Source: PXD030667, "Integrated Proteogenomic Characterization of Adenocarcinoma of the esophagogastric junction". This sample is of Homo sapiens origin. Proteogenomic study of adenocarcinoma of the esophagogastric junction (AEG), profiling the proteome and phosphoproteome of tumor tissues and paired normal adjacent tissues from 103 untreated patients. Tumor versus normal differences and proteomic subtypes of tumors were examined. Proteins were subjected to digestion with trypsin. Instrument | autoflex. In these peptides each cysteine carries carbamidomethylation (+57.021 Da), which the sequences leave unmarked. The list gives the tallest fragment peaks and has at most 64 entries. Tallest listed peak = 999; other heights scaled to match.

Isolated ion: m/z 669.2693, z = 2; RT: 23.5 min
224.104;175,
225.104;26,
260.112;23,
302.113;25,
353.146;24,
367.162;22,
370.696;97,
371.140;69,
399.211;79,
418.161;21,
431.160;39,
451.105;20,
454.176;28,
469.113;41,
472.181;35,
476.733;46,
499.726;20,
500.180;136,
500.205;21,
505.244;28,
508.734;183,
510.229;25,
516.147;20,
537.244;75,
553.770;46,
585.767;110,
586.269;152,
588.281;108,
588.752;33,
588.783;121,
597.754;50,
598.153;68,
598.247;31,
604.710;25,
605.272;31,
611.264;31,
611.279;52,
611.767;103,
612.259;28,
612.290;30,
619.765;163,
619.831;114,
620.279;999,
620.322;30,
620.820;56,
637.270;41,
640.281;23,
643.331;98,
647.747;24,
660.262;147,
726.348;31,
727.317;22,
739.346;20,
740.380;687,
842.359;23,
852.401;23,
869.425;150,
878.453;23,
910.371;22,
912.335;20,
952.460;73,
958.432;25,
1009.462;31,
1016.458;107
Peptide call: S[Phospho]PGM[Oxidation]EPPFSHR, probability 99%
Molecular formula: C54H81N16O20PS; Theoretical neutral mass: 1336.5271 Da; Mass error: -2.3 ppm; Intensity explained: 71%; Bond coverage: 7 of 10; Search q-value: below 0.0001; Source protein: Telomerase protein component 1 (TEP1, Q99973); Organism: Homo sapiens; Observed mass: 1336.524 Da
Fragment matches: [(620.279, "precursor-H3PO4++"), (740.380, "y_6+"), (508.734, "y_8++"), (224.104, "b_3-H3PO4+"), (586.269, "y_10++ iso1"), (869.425, "y_7+"), (660.262, "precursor-H2O++"), (500.180, "b_5-H3PO4+"), (585.767, "y_10++"), (1016.458, "y_8+"), (643.331, "y_5+"), (370.696, "y_6++"), (399.211, "y_3+"), (537.244, "y_9++"), (952.460, "y_8-CH4SO+"), (371.140, "b_4-H3PO4+"), (598.153, "b_5+"), (476.733, "y_8-CH4SO++"), (553.770, "y_10-CH4SO++"), (469.113, "b_4+"), (637.270, "precursor-CH4SO++"), (431.160, "int. PGM[Oxidation]E"), (505.244, "y_9-CH4SO++"), (852.401, "y_7-NH3+"), (451.105, "b_4-H2O+"), (499.726, "y_8-H2O++")]